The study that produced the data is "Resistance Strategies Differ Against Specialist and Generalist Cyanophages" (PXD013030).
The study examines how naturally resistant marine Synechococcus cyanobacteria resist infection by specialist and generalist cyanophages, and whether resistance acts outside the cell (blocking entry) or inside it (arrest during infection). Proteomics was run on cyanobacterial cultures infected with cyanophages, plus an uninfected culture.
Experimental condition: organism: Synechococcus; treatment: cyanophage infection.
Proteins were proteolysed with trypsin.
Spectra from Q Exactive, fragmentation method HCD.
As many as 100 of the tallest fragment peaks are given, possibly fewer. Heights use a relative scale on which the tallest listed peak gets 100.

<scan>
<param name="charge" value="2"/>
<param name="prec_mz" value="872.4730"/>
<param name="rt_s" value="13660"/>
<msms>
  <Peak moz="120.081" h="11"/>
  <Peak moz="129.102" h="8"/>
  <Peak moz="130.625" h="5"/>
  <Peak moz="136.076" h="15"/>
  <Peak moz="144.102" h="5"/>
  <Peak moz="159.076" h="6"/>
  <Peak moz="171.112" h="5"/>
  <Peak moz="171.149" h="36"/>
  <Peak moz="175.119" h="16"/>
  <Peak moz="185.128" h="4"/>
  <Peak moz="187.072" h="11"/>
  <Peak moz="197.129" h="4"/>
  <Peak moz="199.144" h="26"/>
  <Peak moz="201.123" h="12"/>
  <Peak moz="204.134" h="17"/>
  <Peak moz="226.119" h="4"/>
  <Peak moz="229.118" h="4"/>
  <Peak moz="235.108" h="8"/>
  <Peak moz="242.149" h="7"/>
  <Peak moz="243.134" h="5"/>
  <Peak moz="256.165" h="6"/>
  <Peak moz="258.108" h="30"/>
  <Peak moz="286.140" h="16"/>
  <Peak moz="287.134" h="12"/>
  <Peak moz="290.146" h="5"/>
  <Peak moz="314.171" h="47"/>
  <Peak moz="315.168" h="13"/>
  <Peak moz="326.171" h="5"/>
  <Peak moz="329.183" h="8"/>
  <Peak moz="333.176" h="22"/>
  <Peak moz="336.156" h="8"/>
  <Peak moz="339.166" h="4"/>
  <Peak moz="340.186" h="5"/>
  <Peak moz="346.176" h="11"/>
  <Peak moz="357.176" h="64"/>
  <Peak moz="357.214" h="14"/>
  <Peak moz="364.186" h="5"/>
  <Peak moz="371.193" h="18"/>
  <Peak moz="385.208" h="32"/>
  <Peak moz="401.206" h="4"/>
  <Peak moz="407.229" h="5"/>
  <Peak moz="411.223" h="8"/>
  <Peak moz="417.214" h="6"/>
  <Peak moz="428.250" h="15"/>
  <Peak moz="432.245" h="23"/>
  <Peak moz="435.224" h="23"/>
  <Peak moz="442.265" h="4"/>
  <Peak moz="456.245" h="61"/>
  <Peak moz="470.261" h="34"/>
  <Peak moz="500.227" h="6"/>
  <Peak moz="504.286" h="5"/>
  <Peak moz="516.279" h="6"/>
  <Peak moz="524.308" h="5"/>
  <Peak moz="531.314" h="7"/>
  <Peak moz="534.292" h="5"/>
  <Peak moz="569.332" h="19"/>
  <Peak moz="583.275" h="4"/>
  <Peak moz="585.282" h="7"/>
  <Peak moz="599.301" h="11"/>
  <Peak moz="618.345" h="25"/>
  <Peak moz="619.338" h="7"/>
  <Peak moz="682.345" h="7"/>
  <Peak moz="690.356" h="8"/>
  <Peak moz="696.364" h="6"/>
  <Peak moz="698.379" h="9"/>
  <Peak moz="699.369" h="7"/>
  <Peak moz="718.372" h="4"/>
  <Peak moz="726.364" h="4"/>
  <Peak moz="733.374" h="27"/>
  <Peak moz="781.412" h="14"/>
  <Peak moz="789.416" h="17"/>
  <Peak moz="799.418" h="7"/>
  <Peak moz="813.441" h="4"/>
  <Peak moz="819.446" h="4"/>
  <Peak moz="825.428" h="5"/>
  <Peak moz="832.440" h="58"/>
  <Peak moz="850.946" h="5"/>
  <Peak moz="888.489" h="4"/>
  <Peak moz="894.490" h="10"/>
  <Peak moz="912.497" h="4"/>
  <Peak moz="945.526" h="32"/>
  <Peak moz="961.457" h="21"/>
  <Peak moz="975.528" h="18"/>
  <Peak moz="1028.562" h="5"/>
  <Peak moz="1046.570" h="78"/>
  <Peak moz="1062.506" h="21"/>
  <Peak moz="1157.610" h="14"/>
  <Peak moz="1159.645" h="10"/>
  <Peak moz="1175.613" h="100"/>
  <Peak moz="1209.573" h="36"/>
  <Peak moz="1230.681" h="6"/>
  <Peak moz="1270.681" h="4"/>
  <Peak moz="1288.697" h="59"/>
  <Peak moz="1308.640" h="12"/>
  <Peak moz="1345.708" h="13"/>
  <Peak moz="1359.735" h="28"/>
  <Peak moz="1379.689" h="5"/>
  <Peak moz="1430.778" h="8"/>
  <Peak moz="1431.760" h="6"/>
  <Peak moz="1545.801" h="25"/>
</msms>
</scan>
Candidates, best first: {"VVDAAIDTIIDSVVEGK": "99%"}
Modifications: none; Elemental formula: C76H130N18O28; Calculated monoisotopic mass: 1742.9302 Da; Mass error: +0.7 ppm; Intensity explained: 51%; Bond coverage: 11 of 16; Peptide ends: one end was not made by the enzyme; Order taken from the database: D7-I10, G16-K17
Labelled peaks:
129.102 y1-H2O
171.149 a2
199.144 b2
204.134 y2
256.165 AAI internal
258.108 DAA internal
286.140 VDA internal
314.171 b3
315.168 y3-H2O
333.176 y3
357.176 VDAA internal
357.214 a4
371.193 DAAI internal
385.208 b4
401.206 AIDT internal
428.250 a5
432.245 y4
456.245 b5
531.314 y5
569.332 b6
618.345 y6
619.338 y6 isotope
733.374 y7
1157.610 y11-H2O
1175.613 y11
1270.681 y12-H2O
1288.697 y12
1359.735 y13
1430.778 y14
1431.760 y14 isotope
1545.801 y15